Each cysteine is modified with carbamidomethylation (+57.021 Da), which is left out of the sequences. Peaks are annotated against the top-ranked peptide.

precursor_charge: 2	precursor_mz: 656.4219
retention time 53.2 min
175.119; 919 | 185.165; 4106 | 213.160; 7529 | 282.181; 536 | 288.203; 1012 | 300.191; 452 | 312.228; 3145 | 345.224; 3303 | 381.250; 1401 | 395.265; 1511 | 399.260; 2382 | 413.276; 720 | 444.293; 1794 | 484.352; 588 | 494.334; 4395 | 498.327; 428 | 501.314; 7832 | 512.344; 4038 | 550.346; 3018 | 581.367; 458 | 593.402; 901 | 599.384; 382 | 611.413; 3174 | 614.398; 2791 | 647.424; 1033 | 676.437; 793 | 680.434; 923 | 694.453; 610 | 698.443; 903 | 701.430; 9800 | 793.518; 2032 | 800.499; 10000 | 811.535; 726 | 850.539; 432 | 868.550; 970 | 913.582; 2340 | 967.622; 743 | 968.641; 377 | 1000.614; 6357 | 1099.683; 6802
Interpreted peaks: {"y1 +R": 175.119, "y2 +L": 288.203, "y3 +G": 345.224, "y4 +V": 444.293, "y5 +G": 501.314, "y6 +L": 614.398, "y7 +S": 701.430, "y8 +V": 800.499, "y9 +L": 913.582, "y10 +S": 1000.614, "y11 +V": 1099.683, "y11++": 550.346, "b2 +VI": 213.160, "b3 +V": 312.228, "b4 +S": 399.260, "b5 +L": 512.344, "b6 +V": 611.413, "b7 +S": 698.443, "b8 +L": 811.535, "b9 +G": 868.550, "b10 +V": 967.622, "b4-H2O": 381.250, "b5-H2O": 494.334, "b6-H2O": 593.402, "b7-H2O": 680.434, "b8-H2O": 793.518, "b9-H2O": 850.539, "a2": 185.165, "a5": 484.352, "internal-IVS-H2O": 282.181, "internal-IVS": 300.191, "internal-IVSL": 413.276}
Candidate peptides:
#1 VIVSLVSLGVGLR, 0.99
Elemental formula: C60H110N16O16 | Theoretical neutral mass: 1310.8286 Da | Backbone bonds with an ion: 11 of 12 | Precursor neutral mass: 1310.829 Da | Stretches of unproven order: V1-I2

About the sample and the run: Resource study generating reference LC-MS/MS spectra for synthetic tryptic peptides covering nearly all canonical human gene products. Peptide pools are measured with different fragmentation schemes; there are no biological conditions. Fragmentation: HCD. No biological sample was used; the peptides were synthesised.